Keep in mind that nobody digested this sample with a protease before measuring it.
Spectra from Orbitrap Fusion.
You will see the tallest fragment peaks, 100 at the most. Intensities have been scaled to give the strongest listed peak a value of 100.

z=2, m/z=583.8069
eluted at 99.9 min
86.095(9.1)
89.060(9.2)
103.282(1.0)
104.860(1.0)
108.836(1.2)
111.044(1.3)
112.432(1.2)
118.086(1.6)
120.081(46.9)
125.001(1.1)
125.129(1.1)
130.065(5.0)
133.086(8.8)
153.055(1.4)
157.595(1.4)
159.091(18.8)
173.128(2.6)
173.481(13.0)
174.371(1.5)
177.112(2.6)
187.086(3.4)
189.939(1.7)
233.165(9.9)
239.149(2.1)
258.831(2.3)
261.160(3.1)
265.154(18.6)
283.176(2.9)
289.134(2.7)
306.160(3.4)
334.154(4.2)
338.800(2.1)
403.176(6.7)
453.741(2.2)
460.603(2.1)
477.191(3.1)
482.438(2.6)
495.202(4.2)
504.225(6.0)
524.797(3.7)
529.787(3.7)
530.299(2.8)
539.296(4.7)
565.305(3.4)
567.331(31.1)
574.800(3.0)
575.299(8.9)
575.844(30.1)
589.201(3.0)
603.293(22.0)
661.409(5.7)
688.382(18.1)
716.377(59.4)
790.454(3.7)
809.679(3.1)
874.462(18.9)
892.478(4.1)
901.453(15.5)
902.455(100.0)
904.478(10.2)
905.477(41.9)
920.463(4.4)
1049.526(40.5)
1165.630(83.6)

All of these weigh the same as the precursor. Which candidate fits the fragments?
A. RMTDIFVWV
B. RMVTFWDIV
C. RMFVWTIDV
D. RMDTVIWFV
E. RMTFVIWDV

RMDTVIWFV, choice D. Counting the matched b and y ions gives 3 for A, 2 for B, 2 for C, 8 for D and 2 for E.

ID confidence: 0.99
Peak labels: [(86.10, "L/I immonium"), (118.09, "y1"), (120.08, "F immonium"), (159.09, "W immonium"), (265.15, "y2"), (306.16, "internal-WF-CO"), (334.15, "internal-WF"), (403.18, "b3"), (504.23, "b4"), (574.80, "p-H2O^2+"), (575.30, "a5"), (603.29, "b5"), (688.38, "a6"), (716.38, "b6"), (874.46, "a7"), (902.46, "b7"), (1049.53, "b8")]